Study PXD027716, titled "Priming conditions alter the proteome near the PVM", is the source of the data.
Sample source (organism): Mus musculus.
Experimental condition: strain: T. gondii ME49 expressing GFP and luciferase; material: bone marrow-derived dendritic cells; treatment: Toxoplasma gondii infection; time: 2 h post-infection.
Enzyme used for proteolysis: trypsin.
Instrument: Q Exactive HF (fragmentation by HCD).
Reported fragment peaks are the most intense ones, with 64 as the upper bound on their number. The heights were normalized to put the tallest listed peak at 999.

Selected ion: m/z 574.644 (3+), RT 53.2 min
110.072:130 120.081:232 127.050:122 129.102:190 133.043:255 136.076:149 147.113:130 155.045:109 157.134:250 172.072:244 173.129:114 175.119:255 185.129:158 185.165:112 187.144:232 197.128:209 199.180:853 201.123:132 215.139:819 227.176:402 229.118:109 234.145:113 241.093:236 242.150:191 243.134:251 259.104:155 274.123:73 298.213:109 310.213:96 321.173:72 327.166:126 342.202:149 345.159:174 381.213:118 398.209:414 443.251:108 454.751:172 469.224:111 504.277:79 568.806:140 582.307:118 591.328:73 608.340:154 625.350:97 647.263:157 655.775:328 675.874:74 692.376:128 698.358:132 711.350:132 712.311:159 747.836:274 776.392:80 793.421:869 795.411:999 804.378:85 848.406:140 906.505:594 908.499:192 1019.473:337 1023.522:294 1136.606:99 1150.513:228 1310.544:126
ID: GNSLTLIDLPGHESLR [near certain, 99%]
Share of listed intensity explained: 30%
Cleavages seen: 12 of 15
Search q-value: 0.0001
Taxon: Mus musculus
Measured neutral mass: 1720.910 Da
Assignments:
110.072  imm(H)
155.045  b2-NH3
172.072  b2
175.119  y1
241.093  b3-H2O
259.104  b3
321.173  y5²⁺
342.202  LID internal
398.209  y7²⁺
443.251  TLID internal
454.751  y8²⁺
504.277  y4
568.806  y10²⁺
625.350  y11²⁺
675.874  y12²⁺
698.358  y6
795.411  y7
908.499  y8
1023.522  y9
1136.606  y10
Probable second peptide in the scan: ILALC(cam)MGNHELYMR (3+, m/z 574.28): b2 227.176, b3 298.213, y3 469.224, y4 582.307, y5 711.350, y6 848.406, y8 1019.473, y9 1150.513, y10 1310.544